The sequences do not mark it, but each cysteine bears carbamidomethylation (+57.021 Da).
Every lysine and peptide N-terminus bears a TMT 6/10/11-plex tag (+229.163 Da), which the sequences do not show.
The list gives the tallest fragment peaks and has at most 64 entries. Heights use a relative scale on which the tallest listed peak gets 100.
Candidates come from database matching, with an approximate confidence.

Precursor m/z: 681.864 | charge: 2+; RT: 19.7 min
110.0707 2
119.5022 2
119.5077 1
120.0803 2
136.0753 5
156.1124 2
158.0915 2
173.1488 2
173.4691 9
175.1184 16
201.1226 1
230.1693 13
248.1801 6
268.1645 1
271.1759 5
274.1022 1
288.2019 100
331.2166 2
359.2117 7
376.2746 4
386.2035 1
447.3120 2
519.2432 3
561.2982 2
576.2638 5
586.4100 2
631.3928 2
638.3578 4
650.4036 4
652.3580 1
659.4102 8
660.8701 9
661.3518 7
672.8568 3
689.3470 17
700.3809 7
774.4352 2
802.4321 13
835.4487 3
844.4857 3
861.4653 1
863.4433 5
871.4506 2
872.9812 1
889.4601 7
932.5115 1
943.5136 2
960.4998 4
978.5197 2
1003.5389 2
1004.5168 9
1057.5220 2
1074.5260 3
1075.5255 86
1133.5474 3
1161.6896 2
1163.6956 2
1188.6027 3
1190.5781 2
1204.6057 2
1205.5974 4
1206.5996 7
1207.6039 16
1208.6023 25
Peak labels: 288.2019 y2, 1075.5255 b8, 689.3470 b4, 175.1184 y1, 802.4321 b5, 230.1693 tag ion, 1004.5168 y9, 359.2117 b1, 661.3518 a4, 889.4601 b6, 271.1759 y2-NH3, 576.2638 b3, 960.4998 b7, 672.8568 p-H2O 2+, 519.2432 b2, 844.4857 y8, 1188.6027 b9, 331.2166 a1, 774.4352 a5, 1057.5220 b8-H2O, 561.2982 y5, 871.4506 b6-H2O, 158.0915 y1-NH3, 201.1226 int IS, 386.2035 y3-NH3, 274.1022 int SAD, 861.4653 a6
Ranked matches:
#1 ECGLISADIR (very high, 99%)
Formula: C54[13C]4H100N15[15N]O19S
Explained intensity: 67%
Protein: chitinase (CTHT_0012900, G0S1A4)
Species: Chaetomium thermophilum
Residues the ladder does not order: none

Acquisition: Species: Thermochaetoides thermophila. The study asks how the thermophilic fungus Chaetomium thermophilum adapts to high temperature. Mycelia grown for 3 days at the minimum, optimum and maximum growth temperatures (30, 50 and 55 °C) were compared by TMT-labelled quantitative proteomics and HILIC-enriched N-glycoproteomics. Experimental condition: strain: CGMCC 3.17990; material: mycelium; medium: CCM medium; time: 3 days growth; temperature: 30, 50 and 55 °C mixed in one TMT set; fraction: 11. The protein sample was treated with trypsin for digestion. MS instrument: Q Exactive Plus | fragmentation: HCD.